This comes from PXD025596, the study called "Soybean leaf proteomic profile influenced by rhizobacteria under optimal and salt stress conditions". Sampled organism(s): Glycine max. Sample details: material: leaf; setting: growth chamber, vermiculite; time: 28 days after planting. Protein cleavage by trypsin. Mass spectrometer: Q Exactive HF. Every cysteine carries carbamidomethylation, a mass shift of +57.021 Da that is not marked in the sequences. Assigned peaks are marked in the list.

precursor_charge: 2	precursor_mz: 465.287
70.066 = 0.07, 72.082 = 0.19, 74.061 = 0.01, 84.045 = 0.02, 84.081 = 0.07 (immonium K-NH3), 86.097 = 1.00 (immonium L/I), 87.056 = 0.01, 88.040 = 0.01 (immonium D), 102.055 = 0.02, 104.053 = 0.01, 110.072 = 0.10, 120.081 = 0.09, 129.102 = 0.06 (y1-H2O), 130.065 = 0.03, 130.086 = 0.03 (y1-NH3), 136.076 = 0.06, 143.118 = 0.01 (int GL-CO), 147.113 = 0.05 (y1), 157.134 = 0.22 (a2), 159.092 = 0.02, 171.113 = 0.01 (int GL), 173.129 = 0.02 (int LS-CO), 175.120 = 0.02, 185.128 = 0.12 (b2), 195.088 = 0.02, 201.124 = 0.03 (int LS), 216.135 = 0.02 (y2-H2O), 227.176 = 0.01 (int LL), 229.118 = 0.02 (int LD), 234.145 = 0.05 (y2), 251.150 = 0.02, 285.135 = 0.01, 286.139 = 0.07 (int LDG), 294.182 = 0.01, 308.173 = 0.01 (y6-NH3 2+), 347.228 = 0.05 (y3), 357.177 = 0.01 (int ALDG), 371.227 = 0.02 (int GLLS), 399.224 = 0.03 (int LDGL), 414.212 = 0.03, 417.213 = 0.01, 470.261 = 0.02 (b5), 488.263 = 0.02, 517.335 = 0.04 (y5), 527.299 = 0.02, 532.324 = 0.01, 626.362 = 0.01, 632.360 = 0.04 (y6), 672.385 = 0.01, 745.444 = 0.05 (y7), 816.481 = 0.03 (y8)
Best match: LALDGLLSK - 99%
Elemental formula: C42H76N10O13
Calculated mass: 928.5593 Da
Intensity explained: 72%
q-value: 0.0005
Measured neutral mass: 928.559 Da
Order taken from the database: none
Probable co-eluting peptide: LYHLVVALGHFK, 3+, precursor 466.27. Ions: 294.182 = y2, 414.212 = b3, 488.263 = y4, 527.299 = b4, 626.362 = b5, 672.385 = y6